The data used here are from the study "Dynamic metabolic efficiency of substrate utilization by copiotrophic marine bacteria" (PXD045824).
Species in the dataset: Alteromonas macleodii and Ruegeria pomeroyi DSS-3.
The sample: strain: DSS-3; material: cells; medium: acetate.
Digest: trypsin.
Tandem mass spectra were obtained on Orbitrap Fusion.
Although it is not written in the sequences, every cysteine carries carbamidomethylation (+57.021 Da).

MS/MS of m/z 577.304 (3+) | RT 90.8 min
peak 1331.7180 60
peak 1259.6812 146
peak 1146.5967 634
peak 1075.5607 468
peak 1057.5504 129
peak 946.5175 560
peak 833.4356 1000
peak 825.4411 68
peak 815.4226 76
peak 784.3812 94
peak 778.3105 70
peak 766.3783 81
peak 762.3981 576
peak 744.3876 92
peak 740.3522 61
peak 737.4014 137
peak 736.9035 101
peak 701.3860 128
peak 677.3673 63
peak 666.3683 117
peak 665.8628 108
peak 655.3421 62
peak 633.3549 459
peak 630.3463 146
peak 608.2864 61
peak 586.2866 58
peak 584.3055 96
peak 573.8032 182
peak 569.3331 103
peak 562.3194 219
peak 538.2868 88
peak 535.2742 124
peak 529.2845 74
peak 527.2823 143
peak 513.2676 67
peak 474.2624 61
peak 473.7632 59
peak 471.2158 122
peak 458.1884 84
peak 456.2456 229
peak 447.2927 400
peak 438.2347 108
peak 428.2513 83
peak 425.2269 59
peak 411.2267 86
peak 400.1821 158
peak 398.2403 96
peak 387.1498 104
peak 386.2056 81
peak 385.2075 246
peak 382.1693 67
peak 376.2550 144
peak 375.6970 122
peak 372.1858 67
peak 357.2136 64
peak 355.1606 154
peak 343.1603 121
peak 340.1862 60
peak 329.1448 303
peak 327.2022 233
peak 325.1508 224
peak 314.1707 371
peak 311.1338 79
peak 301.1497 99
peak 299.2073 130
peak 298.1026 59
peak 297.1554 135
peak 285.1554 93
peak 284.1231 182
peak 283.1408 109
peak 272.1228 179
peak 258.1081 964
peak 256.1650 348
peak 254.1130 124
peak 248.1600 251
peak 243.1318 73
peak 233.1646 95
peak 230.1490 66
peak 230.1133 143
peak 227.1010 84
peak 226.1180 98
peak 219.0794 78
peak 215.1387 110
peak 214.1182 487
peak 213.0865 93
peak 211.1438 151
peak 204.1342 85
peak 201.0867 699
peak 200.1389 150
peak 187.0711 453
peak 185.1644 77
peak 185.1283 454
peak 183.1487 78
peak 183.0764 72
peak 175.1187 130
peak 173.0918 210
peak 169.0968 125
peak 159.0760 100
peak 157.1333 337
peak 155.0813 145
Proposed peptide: AGEAAALAELAEADAKTK
Reliability: almost certain, 99%
Mods: none; Calculated monoisotopic mass: 1728.8894 Da; Share of listed intensity explained: 77%; Bonds covered: 14 of 17; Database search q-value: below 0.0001; Source protein: Helix-hairpin-helix DNA-binding motif class 1 domain-containing protein (SPO2326, Q5LR06); Location: 136-153; Protein's organism: Ruegeria pomeroyi; Precursor neutral mass: 1728.890 Da; Stretches of unproven order: A1-E3, T17-K18
Interpreted peaks:
y(2)+ 248.1600
y(3)+ 376.2550
y(4)+ 447.2927
y(5)+ 562.3194
y(6)+ 633.3549
y(7)+ 762.3981
y(8)+ 833.4356
y(9)+ 946.5175
y(9)++ 473.7632
y(10)+ 1075.5607
y(10)++ 538.2868
y(11)+ 1146.5967
y(11)++ 573.8032
y(12)+ 1259.6812
y(12)++ 630.3463
y(13)++ 665.8628
y(14)++ 701.3860
y(15)++ 736.9035
b(3)+ 258.1081
b(4)+ 329.1448
b(5)+ 400.1821
b(6)+ 471.2158
b(7)+ 584.3055
b(8)+ 655.3421
b(9)+ 784.3812
y(2)-H2O+ 230.1490
y(7)-H2O+ 744.3876
y(8)-H2O+ 815.4226
y(10)-H2O+ 1057.5504
y(10)-H2O++ 529.2845
b(4)-H2O+ 311.1338
b(5)-H2O+ 382.1693
b(9)-H2O+ 766.3783
a(3)+ 230.1133
a(4)+ 301.1497
a(5)+ 372.1858
internal-AL-CO 157.1333
internal-GE-CO 159.0760
internal-EA-CO 173.0918
internal-EA-H2O 183.0764
internal-AL 185.1283
internal-GE 187.0711
internal-AK 200.1389
internal-EA 201.0867
internal-AAA 214.1182
internal-EL-CO 215.1387
internal-EL 243.1318
internal-EAA-H2O 254.1130
internal-AAL 256.1650
internal-EAA 272.1228
internal-LAE 314.1707
internal-AAAL 327.2022
internal-EAAA 343.1603
internal-ALAE 385.2075
internal-ADAK 386.2056
internal-AEAD 387.1498
y(9)++ M+1 474.2624
y(13)++ M+1 666.3683
y(15)++ M+1 737.4014